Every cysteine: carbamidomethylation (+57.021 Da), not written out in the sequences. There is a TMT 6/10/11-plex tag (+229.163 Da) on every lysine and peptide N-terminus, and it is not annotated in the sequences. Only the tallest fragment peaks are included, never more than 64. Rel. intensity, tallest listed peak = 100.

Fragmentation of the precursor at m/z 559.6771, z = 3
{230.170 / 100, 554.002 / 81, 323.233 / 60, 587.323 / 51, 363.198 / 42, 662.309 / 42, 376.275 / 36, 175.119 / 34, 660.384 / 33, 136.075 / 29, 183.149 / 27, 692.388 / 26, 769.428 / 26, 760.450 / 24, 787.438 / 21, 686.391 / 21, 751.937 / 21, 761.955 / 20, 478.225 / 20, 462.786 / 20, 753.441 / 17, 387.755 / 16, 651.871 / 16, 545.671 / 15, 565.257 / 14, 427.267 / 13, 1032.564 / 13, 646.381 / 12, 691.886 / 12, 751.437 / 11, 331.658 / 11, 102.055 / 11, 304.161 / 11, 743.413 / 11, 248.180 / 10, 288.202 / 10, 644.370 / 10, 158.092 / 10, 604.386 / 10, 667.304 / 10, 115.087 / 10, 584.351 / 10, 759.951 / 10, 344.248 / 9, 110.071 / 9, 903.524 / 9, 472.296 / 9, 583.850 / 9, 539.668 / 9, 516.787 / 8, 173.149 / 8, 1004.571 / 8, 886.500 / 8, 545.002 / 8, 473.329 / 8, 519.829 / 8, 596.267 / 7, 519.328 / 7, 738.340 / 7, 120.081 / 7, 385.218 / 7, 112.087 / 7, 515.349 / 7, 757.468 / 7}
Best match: RFQLEELRK 90%
Mass error: -2.6 ppm | Explained intensity: 34% | Cleavages seen: 4 of 8 | Protein match: Ataxin-2-like protein (Atxn2l, Q7TQH0) | Protein's organism: Mus musculus | Order not shown by the fragments: F2-E5, L7-R8
Annotation: 376.28 y(1), 323.23 y(3)^2+, 387.76 y(4)^2+, 646.38 y(8)^2+, 903.52 b(5), 1032.56 b(6), 516.79 b(6)^2+, 515.35 y(2)-17, 644.37 b(3)-17, 886.50 b(5)-17, 1004.57 a(6), 554.00 precursor-17^3+, 102.06 Imm-E, 112.09 Imm-R-17, 120.08 Imm-F, 230.17 whole tag

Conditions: The sample originates from Mus musculus. The sample: material: primary lung fibroblasts; tmt channels: control, hypoosmotic, hyperosmotic, low temperature, high temperature (duplicates) mixed in one run. The protein sample was treated with trypsin for digestion. Fragment spectra were generated by HCD and measured on Q Exactive.